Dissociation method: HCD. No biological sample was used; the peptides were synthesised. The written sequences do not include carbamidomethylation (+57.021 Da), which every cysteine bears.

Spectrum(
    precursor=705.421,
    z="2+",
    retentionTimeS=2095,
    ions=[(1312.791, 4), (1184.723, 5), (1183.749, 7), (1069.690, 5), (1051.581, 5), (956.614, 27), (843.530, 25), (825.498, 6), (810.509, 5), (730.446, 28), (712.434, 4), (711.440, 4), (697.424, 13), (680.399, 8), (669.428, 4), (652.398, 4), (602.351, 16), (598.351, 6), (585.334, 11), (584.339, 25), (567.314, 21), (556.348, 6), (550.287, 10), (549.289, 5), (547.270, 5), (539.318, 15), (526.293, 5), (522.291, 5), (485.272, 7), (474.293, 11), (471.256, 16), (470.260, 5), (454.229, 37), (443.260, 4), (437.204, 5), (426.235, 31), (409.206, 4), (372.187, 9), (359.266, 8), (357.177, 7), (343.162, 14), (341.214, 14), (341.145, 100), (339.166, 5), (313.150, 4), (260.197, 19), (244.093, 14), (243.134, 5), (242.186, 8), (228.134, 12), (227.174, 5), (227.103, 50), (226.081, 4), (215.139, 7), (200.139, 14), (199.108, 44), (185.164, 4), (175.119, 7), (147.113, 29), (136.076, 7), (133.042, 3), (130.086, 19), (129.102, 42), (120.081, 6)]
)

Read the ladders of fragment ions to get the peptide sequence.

Given a precursor m/z of 705.421 and a charge of 2+, the neutral mass equals 1408.827 Da.

y series, read from the C-terminus, beginning at water plus a proton (19.018):
y1 147.113: +128.095 = K
y2 260.197: +113.084 = L/I
y3 359.266: +99.069 = V
y4 474.293: +115.027 = D
y5 602.351: +128.058 = Q
y6 730.446: +128.095 = K
y7 843.530: +113.084 = L/I
y8 956.614: +113.084 = L/I
y9 1069.690: +113.076 = L/I
y10 1183.749: +114.059 = N
y11 1312.791: +129.042 = E
What is left from the last y ion to MH+: 97.04 = P

b ladder (N-terminus first), start = proton (1.007):
b2 227.103: +226.096 = a gap (could be E + P, in either order)
b3 341.145: +114.042 = N
b4 454.229: +113.084 = L/I
b5 567.314: +113.085 = L/I
b6 680.399: +113.085 = L/I
b(n) 1051.581: +371.182 = a gap of unknown composition
Between the last b ion and the whole peptide (MH+ - H2O): 340.24 = a gap of unknown composition

The matching sequence is PENILIKQDVLK, which has a calculated mass of 1408.829 Da. These steps cannot tell L from I.

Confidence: 99%
Peak annotations:
129.102,y1-H2O
130.086,y1-NH3
147.113,y1
199.108,a2
200.139,int. NI-CO
226.081,int. EN-H2O
227.103,b2
227.174,int. IL
228.134,int. NI
242.186,y2-H2O
244.093,int. EN
260.197,y2
313.150,a3
339.166,int. ENI-H2O
341.145,b3
343.162,int. QDV
357.177,int. ENI
359.266,y3
372.187,int. KQD
426.235,a4
437.204,b4-NH3
454.229,b4
470.260,int. ENIL
471.256,int. KQDV
474.293,y4
485.272,int. IKQD
526.293,b9^2+
539.318,a5
550.287,b5-NH3
567.314,b5
584.339,y5-H2O
602.351,y5
652.398,a6
680.399,b6
712.434,y6-H2O
730.446,y6
843.530,y7
956.614,y8
1051.581,b9
1069.690,y9
1183.749,y10
1312.791,y11